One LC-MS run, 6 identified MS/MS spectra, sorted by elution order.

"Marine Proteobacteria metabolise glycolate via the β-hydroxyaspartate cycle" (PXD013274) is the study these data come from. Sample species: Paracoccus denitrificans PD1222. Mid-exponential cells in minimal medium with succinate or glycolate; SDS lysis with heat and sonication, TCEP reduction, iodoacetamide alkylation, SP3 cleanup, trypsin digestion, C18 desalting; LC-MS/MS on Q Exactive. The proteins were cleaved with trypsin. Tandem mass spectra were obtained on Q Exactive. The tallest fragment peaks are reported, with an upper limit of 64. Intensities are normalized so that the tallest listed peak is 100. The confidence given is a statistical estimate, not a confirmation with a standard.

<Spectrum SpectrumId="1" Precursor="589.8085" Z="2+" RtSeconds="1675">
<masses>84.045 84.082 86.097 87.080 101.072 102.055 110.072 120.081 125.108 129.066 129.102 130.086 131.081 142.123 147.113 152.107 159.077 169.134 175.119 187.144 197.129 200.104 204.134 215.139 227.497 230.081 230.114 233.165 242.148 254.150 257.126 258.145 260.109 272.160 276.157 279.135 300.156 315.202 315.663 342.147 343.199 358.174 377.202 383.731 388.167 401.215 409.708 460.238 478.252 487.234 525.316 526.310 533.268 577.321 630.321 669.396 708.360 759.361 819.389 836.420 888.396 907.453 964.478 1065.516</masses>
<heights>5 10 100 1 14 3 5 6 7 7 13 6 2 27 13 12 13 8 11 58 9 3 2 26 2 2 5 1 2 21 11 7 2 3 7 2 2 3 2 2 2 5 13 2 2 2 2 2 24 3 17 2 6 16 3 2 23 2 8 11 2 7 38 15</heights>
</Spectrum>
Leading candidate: LTGAQMVTTEK, 0.99
PTMs: none
Theoretical neutral mass: 1177.6013 Da
Interpreted peaks: y1 at 147.113, y2 at 276.157, y3 at 377.202, y4 at 478.252, y5 at 577.321, y6 at 708.360, y7 at 836.420, y8 at 907.453, y9 at 964.478, y10 at 1065.516, y10++ at 533.268, b2 at 215.139, b3 at 272.160, b4 at 343.199, y1-H2O at 129.102, y1-NH3 at 130.086, y2-H2O at 258.145, y4-H2O at 460.238, y7-NH3 at 819.389, y7-H2O++ at 409.708, b2-H2O at 197.129, b3-H2O at 254.150, a2 at 187.144, a4 at 315.202, int. GA at 129.066, int. TG-CO at 131.081, int. TG at 159.077, int. AQ at 200.104, int. TGA at 230.114, int. GAQ at 257.126, int. QM at 260.109, int. TGAQ at 358.174, int. GAQM at 388.167, imm E-H2O at 84.045, imm K-NH3 at 84.082, imm L/I at 86.097, imm Q at 101.072, imm E at 102.055

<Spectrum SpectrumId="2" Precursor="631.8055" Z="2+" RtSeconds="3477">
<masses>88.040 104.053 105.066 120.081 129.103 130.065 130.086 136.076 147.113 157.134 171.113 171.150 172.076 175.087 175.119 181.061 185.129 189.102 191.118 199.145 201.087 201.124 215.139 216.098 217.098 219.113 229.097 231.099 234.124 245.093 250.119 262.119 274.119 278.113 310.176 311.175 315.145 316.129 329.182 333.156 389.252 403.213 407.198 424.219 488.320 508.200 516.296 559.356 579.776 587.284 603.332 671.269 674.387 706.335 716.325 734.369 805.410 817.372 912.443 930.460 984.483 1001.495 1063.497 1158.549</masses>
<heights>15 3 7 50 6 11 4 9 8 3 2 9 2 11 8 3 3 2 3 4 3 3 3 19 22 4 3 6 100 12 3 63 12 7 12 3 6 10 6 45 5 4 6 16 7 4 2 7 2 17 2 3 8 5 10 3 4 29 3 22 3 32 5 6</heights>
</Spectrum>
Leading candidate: NFALTEYNYK, 0.99
PTMs: none
Theoretical neutral mass: 1261.5979 Da
Interpreted peaks: y1 at 147.113, y2 at 310.176, y3 at 424.219, y4 at 587.284, y5 at 716.325, y6 at 817.372, y7 at 930.460, y8 at 1001.495, b2 at 262.119, b3 at 333.156, y1-H2O at 129.103, y1-NH3 at 130.086, y7-H2O at 912.443, b2-NH3 at 245.093, b3-H2O at 315.145, b3-NH3 at 316.129, a2 at 234.124, int. AL-CO at 157.134, int. AL at 185.129, int. FA-CO at 191.118, int. LT at 215.139, int. FA at 219.113, int. TE at 231.099, int. YN-CO at 250.119, int. YN at 278.113, int. TEYN at 508.200, imm F at 120.081, imm Y at 136.076
Another precursor seems to contribute: SQIFSTAEDNQNAVTIR, charge 3, m/z 631.98; its peaks: y1 at 175.119, b2 at 216.098, b3 at 329.182, y3 at 389.252, y4 at 488.320, y5 at 559.356

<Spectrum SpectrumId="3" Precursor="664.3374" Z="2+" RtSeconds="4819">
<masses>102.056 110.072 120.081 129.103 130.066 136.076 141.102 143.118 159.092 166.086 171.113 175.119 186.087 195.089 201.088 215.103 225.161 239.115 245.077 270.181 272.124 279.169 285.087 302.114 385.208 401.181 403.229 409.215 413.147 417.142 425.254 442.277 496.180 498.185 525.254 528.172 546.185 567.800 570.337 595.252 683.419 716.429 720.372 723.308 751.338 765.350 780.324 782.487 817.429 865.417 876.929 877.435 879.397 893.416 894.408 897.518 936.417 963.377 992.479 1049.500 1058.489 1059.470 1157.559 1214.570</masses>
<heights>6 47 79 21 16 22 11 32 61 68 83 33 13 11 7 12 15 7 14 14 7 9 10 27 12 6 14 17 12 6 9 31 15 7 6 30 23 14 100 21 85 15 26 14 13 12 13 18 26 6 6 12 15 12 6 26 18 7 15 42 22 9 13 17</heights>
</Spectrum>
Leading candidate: IGVDADGHVQGLF, 0.99
PTMs: none
Theoretical neutral mass: 1326.6568 Da
Interpreted peaks: y1 at 166.086, y2 at 279.169, y10 at 1058.489, y11 at 1157.559, y12 at 1214.570, b2 at 171.113, b3 at 270.181, b4 at 385.208, b8 at 765.350, b10 at 992.479, b11 at 1049.500, b11++ at 525.254, a2 at 143.118, int. GVD at 272.124, imm H at 110.072, imm F at 120.081

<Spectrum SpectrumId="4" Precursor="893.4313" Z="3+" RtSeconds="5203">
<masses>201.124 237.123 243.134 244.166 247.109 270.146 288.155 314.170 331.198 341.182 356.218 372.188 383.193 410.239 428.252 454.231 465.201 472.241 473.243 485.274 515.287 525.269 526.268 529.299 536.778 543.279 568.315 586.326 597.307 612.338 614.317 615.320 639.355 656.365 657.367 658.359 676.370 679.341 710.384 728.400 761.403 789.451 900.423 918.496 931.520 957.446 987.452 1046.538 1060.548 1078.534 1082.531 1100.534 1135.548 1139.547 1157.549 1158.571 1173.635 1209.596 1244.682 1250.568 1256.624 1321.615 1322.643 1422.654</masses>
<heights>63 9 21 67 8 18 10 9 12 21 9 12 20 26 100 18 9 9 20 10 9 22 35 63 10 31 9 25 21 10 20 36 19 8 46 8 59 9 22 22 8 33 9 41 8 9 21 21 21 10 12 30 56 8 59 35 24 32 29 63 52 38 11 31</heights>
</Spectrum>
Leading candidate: SLSAQFEHSIGVTADGC(+57.02)EIFTPSPK, 0.99
PTMs: carbamidomethylation on C17
Theoretical neutral mass: 2677.2694 Da
Interpreted peaks: y2 at 244.166, y3 at 331.198, y4 at 428.252, y5 at 529.299, y6 at 676.370, y7 at 789.451, y8 at 918.496, y9 at 1078.534, y10 at 1135.548, y11 at 1250.568, y12 at 1321.615, y13 at 1422.654, b2 at 201.124, b3 at 288.155, b8 at 900.423, b9 at 987.452, b10 at 1100.534, b11 at 1157.549, b12 at 1256.624, b13++ at 679.341, y3-NH3 at 314.170, y4-H2O at 410.239, y6-H2O at 658.359, b3-H2O at 270.146, b4-H2O at 341.182, b10-H2O at 1082.531, b11-H2O at 1139.547, int. EI at 243.134, int. TPSP at 383.193
Another precursor seems to contribute: DITNVALDAATDVEVLK, charge 2, m/z 893.98; its peaks: b5 at 543.279, b6 at 614.317, y10 at 1060.548, y11 at 1173.635, y12 at 1244.682

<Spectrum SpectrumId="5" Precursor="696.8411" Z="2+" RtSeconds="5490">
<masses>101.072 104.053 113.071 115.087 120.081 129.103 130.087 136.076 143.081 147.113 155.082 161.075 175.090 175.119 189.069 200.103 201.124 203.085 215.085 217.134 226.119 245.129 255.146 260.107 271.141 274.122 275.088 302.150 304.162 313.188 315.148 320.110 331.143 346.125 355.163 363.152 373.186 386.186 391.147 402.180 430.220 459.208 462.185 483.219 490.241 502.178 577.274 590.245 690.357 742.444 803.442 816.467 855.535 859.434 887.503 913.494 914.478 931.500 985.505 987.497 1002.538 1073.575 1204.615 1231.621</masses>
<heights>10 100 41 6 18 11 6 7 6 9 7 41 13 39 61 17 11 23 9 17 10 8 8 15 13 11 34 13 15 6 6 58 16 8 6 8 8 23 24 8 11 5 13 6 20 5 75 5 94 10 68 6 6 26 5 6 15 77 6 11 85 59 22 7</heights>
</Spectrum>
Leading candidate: GMMAAQILSWER, 0.99
PTMs: none
Theoretical neutral mass: 1391.6690 Da
Interpreted peaks: y1 at 175.119, y2 at 304.162, y3 at 490.241, y4 at 577.274, y5 at 690.357, y6 at 803.442, y7 at 931.500, y8 at 1002.538, y9 at 1073.575, y10 at 1204.615, b2 at 189.069, b3 at 320.110, b4 at 391.147, b5 at 462.185, b6 at 590.245, y7-H2O at 913.494, y7-NH3 at 914.478, y8-NH3 at 985.505, a2 at 161.075, a4 at 363.152, int. AA-CO at 115.087, int. AA at 143.081, int. MA-CO at 175.090, int. AQ at 200.103, int. LS at 201.124, int. MA at 203.085, int. AAQ at 271.141, int. MAA at 274.122, int. AQI at 313.188, int. MAAQ at 402.180, imm Q at 101.072, imm M at 104.053
Another precursor seems to contribute: GKAATLSLLPFGAPQEQMVK, charge 3, m/z 696.05; its peaks: y1 at 147.113, b8 at 742.444, b9 at 855.535, y7 at 859.434, y9 at 987.497, y11 at 1231.621

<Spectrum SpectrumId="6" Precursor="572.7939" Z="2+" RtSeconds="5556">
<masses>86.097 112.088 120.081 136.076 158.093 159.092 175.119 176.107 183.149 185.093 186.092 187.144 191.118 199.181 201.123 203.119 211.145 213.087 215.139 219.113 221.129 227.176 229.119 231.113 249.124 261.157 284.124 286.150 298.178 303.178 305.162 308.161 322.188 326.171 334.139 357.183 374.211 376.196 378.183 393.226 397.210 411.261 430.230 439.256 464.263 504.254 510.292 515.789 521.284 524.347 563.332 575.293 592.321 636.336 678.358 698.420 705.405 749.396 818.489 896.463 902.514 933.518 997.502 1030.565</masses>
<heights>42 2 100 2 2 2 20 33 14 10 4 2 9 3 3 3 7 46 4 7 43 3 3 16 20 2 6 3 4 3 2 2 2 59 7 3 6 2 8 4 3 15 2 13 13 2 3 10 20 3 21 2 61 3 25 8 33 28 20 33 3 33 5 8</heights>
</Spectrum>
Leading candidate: FTFADVAAFR, 0.99
PTMs: none
Theoretical neutral mass: 1143.5713 Da
Interpreted peaks: y1 at 175.119, y2 at 322.188, y3 at 393.226, y4 at 464.263, y5 at 563.332, y6 at 678.358, y7 at 749.396, y8 at 896.463, b2 at 249.124, y1-NH3 at 158.093, y2-NH3 at 305.162, y3-NH3 at 376.196, b2-H2O at 231.113, b3-H2O at 378.183, a2 at 221.129, int. FAD at 334.139, imm R-NH3 at 112.088, imm F at 120.081
Another precursor seems to contribute: LPDLIAFAQR, charge 2, m/z 572.33; its peaks: b2 at 211.145, y2 at 303.178, b3 at 326.171, b4 at 439.256, y4 at 521.284, y5 at 592.321, y6 at 705.405, y7 at 818.489, y8 at 933.518, y9 at 1030.565